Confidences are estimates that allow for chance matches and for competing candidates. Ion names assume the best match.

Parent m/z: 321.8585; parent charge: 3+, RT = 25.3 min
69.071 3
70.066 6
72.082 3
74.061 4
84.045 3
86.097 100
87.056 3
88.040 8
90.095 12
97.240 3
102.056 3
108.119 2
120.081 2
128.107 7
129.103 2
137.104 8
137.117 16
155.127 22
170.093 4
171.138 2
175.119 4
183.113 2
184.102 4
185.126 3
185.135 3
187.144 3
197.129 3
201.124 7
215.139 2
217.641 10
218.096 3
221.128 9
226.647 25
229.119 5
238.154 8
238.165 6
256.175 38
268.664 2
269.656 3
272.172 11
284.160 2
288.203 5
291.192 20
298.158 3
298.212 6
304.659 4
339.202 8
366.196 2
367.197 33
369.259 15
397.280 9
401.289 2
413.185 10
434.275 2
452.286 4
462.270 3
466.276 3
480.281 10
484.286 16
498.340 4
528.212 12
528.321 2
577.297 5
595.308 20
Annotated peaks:
74.061	y1++ +K
480.281	y4 +YAV
595.308	y5 +D
298.158	y5++
256.175	b2 +RV
369.259	b3 +I
185.135	b3++
484.286	b4 +D
129.103	y1-H2O
462.270	y4-H2O
577.297	y5-H2O
238.165	b2-H2O
466.276	b4-H2O
201.124	ID-CO internal
229.119	ID internal
72.082	V immonium
86.097	L/I immonium
88.040	D immonium
Peptide: RVIDYAVK
Posterior probability: 65%

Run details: Organism(s): Drosophila melanogaster. The sample: strain: S2R+; material: cells; silac mix: Hakai knockdown (heavy) vs lacZ control knockdown (light), forward. Proteins were proteolysed with trypsin. Data were collected with HCD fragmentation on Q Exactive Plus.